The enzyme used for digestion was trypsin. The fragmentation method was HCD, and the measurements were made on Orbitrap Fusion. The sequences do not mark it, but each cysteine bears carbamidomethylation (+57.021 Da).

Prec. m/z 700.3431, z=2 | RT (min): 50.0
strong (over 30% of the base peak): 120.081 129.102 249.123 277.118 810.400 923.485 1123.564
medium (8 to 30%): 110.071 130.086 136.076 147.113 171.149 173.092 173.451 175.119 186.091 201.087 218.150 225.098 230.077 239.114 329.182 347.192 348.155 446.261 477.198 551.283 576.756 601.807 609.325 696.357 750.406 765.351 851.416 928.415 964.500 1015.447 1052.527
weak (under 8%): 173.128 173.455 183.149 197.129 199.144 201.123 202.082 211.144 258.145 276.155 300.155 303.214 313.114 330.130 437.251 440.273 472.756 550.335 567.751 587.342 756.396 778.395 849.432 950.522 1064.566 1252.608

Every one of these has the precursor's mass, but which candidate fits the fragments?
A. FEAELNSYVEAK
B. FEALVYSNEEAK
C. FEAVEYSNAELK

Best fit: A
Matched b and y ions stand at 14 for A, 9 for B and 6 for C.

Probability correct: 99%
Assignments:
y1 147.113
y2 218.150
y3 347.192
y4 446.261
y5 609.325
y6 696.357
y7 810.400
y8 923.485
y9 1052.527
y10 1123.564
y11 1252.608
b2 277.118
b3 348.155
b4 477.198
y1-H2O 129.102
y1-NH3 130.086
y2-NH3 201.123
y3-H2O 329.182
a2 249.123
int EA-CO 173.092
int EA 201.087
int NS 202.082
int VEA 300.155
int EAE 330.130
immonium F 120.081
immonium Y 136.076
Further peaks fit a co-eluting peptide: VVTHIADIFEEK, 2+, precursor 700.88. Ions: b2 199.144, y2 276.155, b4 437.251, b5 550.335, y7 851.416, y8 964.500